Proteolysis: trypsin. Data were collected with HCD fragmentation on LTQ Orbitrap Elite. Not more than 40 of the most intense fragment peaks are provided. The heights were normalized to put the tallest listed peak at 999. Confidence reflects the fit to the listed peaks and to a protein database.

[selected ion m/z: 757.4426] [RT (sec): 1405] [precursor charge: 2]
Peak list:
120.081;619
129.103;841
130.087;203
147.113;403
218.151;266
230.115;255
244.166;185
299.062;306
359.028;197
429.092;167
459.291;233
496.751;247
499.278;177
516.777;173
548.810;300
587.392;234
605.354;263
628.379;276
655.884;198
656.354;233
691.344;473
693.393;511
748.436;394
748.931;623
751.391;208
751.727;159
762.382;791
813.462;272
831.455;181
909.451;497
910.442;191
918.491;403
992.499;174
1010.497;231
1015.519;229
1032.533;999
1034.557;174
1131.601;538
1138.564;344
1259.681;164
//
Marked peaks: y1 +K at 147.113; b5 at 656.354; b8(2+) +EVI at 499.278; b9(2+) +V at 548.810; b10(2+) +I at 605.354; b11(2+) +T at 655.884; y1-H2O at 129.103; y1-NH3 at 130.087; parent-H2O(2+) at 748.436; parent-NH3(2+) at 748.931
ID: IRRDDEVIVITGK (0.99)
PTMs: none; Monoisotopic mass: 1512.8624 Da; Explained intensity: 27%; Backbone bonds with an ion: 6 of 12; Observed mass: 1512.871 Da